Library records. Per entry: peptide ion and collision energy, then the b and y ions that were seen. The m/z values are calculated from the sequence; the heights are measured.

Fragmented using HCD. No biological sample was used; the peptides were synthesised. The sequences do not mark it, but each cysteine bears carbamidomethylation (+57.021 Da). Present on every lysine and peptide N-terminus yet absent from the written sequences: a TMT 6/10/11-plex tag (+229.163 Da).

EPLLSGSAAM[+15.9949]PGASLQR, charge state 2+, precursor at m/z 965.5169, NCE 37
175.119 <150> [y1]
303.178 <20> [y2]
359.213 <1000> [b1]
416.262 <30> [y3]
456.266 <120> [b2]
503.294 <30> [y4]
569.350 <230> [b3]
574.331 <20> [y5]
631.352 <10> [y6]
682.434 <170> [b4]
728.405 <220> [y7]
769.466 <70> [b5]
826.487 <30> [b6]
875.440 <10> [y8]
913.519 <50> [b7]
946.477 <10> [y9]
984.556 <60> [b8]
1055.593 <100> [b9]
1161.568 <20> [y12]
1202.629 <20> [b10]
1248.600 <30> [y13]
1361.684 <10> [y14]
1571.821 <20> [y16]

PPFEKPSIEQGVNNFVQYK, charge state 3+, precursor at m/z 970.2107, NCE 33
376.276 <1000> [y1]
529.326 <370> [b5 2+]
539.339 <730> [y2]
571.344 <120> [b3]
621.368 <330> [b7 2+]
667.398 <890> [y3]
677.910 <250> [b8 2+]
700.387 <210> [b4]
742.432 <610> [b9 2+]
766.466 <500> [y4]
806.461 <390> [b10 2+]
834.972 <690> [b11 2+]
884.506 <380> [b12 2+]
913.534 <280> [y5]
941.527 <460> [b13 2+]
998.549 <530> [b14 2+]
1027.577 <250> [y6]
1057.645 <190> [b5]
1072.083 <320> [b15 2+]
1105.123 <130> [y15 2+]
1121.617 <180> [b16 2+]
1141.620 <230> [y7]
1185.646 <140> [b17 2+]
1291.705 <150> [y18 2+]
1297.710 <190> [y9]
1354.813 <70> [b8]
1425.769 <80> [y10]

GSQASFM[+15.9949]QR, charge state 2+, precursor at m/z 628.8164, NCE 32
175.119 <1000> [y1]
287.192 <250> [b1]
303.178 <250> [y2]
502.282 <250> [b3]
573.319 <500> [b4]
660.351 <750> [b5]
807.420 <750> [b6]
954.455 <250> [b7]

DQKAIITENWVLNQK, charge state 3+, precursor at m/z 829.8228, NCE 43
345.197 <440> [b1]
376.276 <620> [y1]
415.760 <280> [b3 2+]
451.279 <990> [b4 2+]
473.256 <130> [b2]
504.334 <360> [y2]
507.821 <1000> [b5 2+]
564.363 <580> [b6 2+]
614.887 <380> [b7 2+]
618.377 <520> [y3]
679.408 <350> [b8 2+]
731.461 <440> [y4]
736.430 <520> [b9 2+]
830.514 <360> [b3]
901.551 <240> [b4]
1014.635 <140> [b5]
1127.719 <90> [b6]
1228.767 <20> [b7]
1471.852 <30> [b9]